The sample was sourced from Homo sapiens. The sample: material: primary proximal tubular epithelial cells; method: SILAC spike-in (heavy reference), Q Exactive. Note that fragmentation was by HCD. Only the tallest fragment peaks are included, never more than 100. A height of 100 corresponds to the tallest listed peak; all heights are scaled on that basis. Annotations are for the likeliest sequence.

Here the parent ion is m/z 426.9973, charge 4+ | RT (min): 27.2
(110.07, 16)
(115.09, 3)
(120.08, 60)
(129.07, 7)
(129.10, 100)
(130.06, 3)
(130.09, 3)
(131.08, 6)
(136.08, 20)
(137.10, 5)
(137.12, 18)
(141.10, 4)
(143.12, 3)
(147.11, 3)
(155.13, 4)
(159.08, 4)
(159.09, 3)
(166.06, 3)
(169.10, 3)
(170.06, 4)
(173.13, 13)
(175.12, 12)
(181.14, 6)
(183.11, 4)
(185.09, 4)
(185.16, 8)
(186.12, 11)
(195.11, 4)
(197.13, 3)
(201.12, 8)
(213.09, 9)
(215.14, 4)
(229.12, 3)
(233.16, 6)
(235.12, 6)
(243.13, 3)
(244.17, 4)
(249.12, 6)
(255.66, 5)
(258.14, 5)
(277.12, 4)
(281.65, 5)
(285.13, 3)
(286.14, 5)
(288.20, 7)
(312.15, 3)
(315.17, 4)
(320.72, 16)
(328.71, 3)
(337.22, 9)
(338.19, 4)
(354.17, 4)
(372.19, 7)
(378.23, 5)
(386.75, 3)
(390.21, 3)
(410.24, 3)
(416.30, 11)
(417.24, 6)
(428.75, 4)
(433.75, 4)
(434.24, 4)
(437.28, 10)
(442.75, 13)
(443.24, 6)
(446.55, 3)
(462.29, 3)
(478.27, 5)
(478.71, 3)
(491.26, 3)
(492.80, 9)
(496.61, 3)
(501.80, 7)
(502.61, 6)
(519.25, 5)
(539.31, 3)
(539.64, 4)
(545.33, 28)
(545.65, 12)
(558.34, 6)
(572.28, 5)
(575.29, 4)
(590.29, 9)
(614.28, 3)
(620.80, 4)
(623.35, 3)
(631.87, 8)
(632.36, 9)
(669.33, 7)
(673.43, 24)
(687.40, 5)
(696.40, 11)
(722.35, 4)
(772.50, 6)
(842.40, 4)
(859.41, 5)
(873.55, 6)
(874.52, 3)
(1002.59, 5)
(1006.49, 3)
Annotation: 147.11: y1; 416.30: y3; 545.33: y4; 673.43: y5; 337.22: y5++; 772.50: y6; 386.75: y6++; 873.55: y7; 437.28: y7++; 1002.59: y8; 501.80: y8++; 558.34: y9++; 631.87: y10++; 696.40: y11++; 129.07: b2; 590.29: b6; 129.10: y1-H2O; 130.09: y1-NH3; 328.71: y5-NH3++; 492.80: y8-H2O++; 687.40: y11-H2O++; 572.28: b6-H2O; 315.17: int. GKE; 372.19: int. GGKE; 120.08: imm. F
Peptide matches: {"AGGKEFLETVKELRK": "99%"}
Modified residues: none
Molecular formula: C76H129N21O23
Calculated monoisotopic mass: 1703.9570 Da
Precursor error: +1.8 ppm
Explained intensity: 45%
Bonds covered: 11 of 14
Protein's organism: Homo sapiens
Neutral mass: 1703.960 Da